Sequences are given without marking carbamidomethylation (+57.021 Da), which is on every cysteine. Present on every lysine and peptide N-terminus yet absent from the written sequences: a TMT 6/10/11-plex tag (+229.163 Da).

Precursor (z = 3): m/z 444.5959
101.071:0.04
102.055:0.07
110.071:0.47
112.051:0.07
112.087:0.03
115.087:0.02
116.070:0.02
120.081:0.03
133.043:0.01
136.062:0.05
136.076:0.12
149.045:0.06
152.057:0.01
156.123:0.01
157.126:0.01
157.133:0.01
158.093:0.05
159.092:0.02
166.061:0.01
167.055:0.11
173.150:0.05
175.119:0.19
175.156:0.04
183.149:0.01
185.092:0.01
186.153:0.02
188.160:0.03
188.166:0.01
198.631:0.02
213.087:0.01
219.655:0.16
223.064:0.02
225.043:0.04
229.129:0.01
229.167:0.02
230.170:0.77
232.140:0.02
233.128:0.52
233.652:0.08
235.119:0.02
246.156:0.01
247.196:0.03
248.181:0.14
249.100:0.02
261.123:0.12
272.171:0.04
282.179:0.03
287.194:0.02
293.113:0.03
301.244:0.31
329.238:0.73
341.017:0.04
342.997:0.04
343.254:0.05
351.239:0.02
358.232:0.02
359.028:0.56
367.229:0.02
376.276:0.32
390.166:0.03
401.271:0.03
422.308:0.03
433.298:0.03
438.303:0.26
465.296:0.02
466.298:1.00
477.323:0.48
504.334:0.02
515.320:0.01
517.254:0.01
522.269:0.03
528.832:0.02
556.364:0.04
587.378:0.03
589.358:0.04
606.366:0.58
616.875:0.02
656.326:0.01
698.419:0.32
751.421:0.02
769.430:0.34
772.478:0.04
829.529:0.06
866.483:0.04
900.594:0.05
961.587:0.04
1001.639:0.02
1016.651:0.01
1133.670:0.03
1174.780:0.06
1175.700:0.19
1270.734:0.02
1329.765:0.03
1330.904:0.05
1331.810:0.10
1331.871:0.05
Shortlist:
  VHPYETK, high, 99%
Formula: C56[13C]8H100N12[15N]2O16
Precursor error: +0.6 ppm
Matched intensity: 64%
From protein: Intermembrane lipid transfer protein VPS13D (VPS13D, Q5THJ4)
Location: 4036-4042
Taxon: Homo sapiens
Measured neutral mass: 1330.766 Da
Annotation:
- E immonium, 102.055
- H immonium, 110.071
- Y immonium, 136.076
- intact tag, 230.170
- int PY-CO, 233.128
- b2(2+), 233.652
- int HP, 235.119
- int PY, 261.123
- b3(2+), 282.179
- int YE, 293.113
- a1, 301.244
- b1, 329.238
- y1, 376.276
- int PYE, 390.166
- a2, 438.303
- b2, 466.298
- y2, 477.323
- y3, 606.366
- y4-H2O, 751.421
- y4, 769.430
- y5, 866.483

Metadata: This one is from Homo sapiens. Peptides were generated by digestion with trypsin. For these measurements the instrument was Q Exactive HF-X. Fragment peaks have been charge-reduced to 1+ wherever their charge could be determined.